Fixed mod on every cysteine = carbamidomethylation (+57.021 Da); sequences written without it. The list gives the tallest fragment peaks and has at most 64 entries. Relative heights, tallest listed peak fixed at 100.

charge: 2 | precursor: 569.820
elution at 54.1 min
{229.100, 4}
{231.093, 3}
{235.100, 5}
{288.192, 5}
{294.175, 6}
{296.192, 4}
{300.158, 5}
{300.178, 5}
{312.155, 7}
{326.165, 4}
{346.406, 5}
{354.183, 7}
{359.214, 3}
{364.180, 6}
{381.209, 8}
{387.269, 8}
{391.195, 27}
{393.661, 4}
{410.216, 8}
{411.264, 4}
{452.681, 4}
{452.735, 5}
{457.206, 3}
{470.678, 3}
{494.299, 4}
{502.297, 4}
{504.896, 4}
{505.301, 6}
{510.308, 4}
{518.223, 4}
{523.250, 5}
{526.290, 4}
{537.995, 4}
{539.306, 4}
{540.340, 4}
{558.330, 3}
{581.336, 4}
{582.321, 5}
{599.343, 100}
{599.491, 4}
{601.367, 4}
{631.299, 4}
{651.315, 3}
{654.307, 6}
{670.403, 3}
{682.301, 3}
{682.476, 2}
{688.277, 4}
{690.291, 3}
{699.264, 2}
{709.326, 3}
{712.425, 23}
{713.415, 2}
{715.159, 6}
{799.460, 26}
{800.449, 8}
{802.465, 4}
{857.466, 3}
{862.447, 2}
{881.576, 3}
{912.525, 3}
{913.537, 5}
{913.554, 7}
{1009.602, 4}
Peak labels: 387.27 [y3 +VLR], 502.30 [y4 +D], 599.34 [y5 +P], 300.18 [y5^2], 712.43 [y6 +L], 799.46 [y7 +S], 1009.60 [y9 +PL], 505.30 [y9^2], 581.34 [y5-H2O], 582.32 [y5-NH3], 312.16 [int PDV], 326.17 [int LPD]
Candidates:
1. EPLSLPDVLR - 99%
Mods: none | Formula: C51H87N13O16 | Measured neutral mass: 1137.625 Da

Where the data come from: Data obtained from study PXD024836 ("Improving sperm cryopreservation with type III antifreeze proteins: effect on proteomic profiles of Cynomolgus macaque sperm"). Experimental condition: organism: Macaca fascicularis; material: sperm. Digestion: trypsin. The experiment used timsTOF Pro as its mass spectrometer.